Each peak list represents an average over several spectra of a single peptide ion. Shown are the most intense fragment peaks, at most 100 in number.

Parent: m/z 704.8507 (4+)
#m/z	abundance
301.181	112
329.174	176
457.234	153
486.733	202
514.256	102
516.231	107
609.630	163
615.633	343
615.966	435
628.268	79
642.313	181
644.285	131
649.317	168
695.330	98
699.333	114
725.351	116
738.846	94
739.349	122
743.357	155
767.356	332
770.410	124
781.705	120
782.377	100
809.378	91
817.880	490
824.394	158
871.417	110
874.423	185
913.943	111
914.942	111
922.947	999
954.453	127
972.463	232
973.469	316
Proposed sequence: SAAVQGQTQTPLTGSQQAYEHSSSKPK [0.99]
Monoisotopic mass: 2815.3737 Da; Order not shown by the fragments: S1-V4, Q16-E20, H21-K27
Annotation: 301.181 a_4, 329.174 b_4, 457.234 b_5, 514.256 b_6, 615.633 y_17³⁺, 615.966 y_17³⁺ M+1, 642.313 b_7, 649.317 y_18³⁺, 695.330 y_12²⁺, 725.351 b_8-H2O, 738.846 y_13²⁺, 739.349 y_13²⁺ M+1, 743.357 b_8, 767.356 y_14²⁺, 770.410 y_7, 817.880 y_15²⁺, 871.417 b_9, 874.423 y_16²⁺, 913.943 y_17-H2O²⁺, 922.947 y_17²⁺, 954.453 b_10-H2O, 972.463 b_10, 973.469 y_18²⁺

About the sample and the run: Source species: Zea mays. The peptide ions were fragmented by CID.